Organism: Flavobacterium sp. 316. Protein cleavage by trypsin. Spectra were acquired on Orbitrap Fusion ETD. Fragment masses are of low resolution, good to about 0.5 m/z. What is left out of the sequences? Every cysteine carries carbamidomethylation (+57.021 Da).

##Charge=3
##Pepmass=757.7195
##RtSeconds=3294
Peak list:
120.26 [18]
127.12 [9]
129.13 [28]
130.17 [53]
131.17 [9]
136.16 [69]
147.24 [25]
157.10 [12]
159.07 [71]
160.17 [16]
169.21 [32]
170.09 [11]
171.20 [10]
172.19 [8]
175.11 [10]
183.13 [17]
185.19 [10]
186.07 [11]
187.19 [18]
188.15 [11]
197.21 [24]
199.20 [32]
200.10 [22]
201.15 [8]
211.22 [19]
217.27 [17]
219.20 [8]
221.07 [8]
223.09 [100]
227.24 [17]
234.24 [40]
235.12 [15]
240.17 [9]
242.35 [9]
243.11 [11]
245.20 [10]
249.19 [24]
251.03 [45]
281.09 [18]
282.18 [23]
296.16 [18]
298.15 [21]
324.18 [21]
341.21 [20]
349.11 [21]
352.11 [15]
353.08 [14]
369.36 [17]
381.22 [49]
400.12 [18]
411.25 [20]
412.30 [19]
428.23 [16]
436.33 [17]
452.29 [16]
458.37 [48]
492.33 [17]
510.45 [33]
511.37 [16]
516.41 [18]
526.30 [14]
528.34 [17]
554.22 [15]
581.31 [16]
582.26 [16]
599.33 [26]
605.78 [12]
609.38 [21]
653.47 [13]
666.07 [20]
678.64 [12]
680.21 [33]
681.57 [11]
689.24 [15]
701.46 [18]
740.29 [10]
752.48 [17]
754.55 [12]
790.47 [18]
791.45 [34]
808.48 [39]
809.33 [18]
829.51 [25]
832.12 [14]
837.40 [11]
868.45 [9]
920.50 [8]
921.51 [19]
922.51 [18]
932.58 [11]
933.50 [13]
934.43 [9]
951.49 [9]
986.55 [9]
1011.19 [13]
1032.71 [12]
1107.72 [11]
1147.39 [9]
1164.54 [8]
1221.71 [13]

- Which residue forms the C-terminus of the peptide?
  Lysine (K).

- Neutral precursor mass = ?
  2270.137 Da = 3 × (m/z − 1.00728).

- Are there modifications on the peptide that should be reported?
  No modification to report.

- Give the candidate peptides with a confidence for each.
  {"SYANYPVVGVNWIQAVEFSK": "secure"}

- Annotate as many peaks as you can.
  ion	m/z
imm(F)	120.26
y1-H2O	129.13
y1-NH3	130.17
imm(Y)	136.16
y1	147.24
imm(W)	159.07
a2	223.09
y2	234.24
b2	251.03
y3	381.22
b4	436.33
y4-H2O	492.33
y4	510.45
b5-H2O	581.31
b5	599.33
y5	609.38
y6	680.21
y7-H2O	790.47
y7-NH3	791.45
y7	808.48
y7+i	809.33
b15^2	832.12
y8	921.51
b9-H2O	933.50
b9-H2O+i	934.43
b9	951.49
y9	1107.72
b11	1164.54
y10	1221.71

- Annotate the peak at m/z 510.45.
  m/z 510.45 represents y4, namely the last 4 residues (EFSK), charge 1+.

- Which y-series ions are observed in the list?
  y1, y2, y3, y4, y5, y6, y7, y8, y9 and y10.